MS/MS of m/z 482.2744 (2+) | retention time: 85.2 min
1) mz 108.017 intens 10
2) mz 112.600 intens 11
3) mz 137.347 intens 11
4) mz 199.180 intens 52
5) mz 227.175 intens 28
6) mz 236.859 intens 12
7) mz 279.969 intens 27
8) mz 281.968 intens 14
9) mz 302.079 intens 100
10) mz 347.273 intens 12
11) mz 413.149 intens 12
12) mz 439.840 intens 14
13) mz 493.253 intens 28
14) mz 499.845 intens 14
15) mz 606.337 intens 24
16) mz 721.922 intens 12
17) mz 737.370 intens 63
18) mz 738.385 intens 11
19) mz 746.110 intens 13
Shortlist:
1) ILMIGFNR | fairly high
PTMs: none
Formula: C44H74N12O10S
Mass error: -3.0 ppm
Share of listed intensity explained: 42%
Protein match: Oxidoreductase (BSQ49_08955, A0A3Q8CA24)
Protein positions: 115-122
Taxon: Liquorilactobacillus hordei
Precursor neutral mass: 962.534 Da
Interpreted peaks: 199.180 a2, 227.175 b2, 493.253 y4, 606.337 y5, 737.370 y6

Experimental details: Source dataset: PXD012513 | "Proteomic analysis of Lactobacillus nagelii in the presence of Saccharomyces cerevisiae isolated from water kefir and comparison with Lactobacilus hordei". Conditions of this sample: organism: Liquorilactobacillus hordei; strain: TMW 1.1822; material: whole culture cells; treatment: none (single culture); time: 10 hour; medium: water kefir medium. Proteins were digested with trypsin. The spectra come from Q Exactive HF, and fragmentation was by HCD.